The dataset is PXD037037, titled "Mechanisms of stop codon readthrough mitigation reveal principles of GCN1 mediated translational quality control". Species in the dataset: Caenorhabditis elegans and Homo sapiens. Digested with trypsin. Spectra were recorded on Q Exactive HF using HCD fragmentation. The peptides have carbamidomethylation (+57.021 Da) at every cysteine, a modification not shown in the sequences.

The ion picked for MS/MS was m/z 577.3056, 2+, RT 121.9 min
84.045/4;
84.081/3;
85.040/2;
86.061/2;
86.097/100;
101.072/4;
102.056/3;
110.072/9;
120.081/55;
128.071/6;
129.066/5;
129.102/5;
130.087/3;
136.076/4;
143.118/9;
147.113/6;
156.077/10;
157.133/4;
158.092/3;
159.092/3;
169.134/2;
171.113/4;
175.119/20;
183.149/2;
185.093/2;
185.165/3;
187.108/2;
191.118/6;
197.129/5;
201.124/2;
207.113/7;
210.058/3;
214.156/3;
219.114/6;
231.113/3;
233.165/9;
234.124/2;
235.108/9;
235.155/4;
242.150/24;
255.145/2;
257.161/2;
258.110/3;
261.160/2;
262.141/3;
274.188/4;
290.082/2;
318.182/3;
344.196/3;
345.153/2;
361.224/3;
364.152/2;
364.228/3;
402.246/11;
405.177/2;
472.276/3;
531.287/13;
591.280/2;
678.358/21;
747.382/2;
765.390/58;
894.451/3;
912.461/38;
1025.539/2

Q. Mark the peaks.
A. 175.119 y1, 274.188 y2, 402.246 y3, 531.287 y4, 678.358 y5, 765.390 y6, 912.461 y7, 1025.539 y8, 129.066 b2, 242.150 b3, 158.092 y1-NH3, 257.161 y2-NH3, 747.382 y6-H2O, 894.451 y7-H2O, 101.072 a2, 214.156 a3, 143.118 int(GL-CO), 171.113 int(GL), 207.113 int(FS-CO), 233.165 int(LF-CO), 235.108 int(FS), 258.110 int(EQ), 261.160 int(LF), 318.182 int(GLF), 364.152 int(SFE), 405.177 int(FEQ), 84.045 E-H2O immonium, 86.097 L/I immonium, 102.056 E immonium, 120.081 F immonium

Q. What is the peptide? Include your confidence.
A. AGLFSFEQVR
ID confidence: 0.99

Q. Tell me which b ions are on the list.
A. b2 and b3.

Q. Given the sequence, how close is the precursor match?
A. We calculate m/z 577.3037, so the error is +3.4 ppm.

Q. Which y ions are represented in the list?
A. y1, y2, y3, y4, y5, y6, y7 and y8.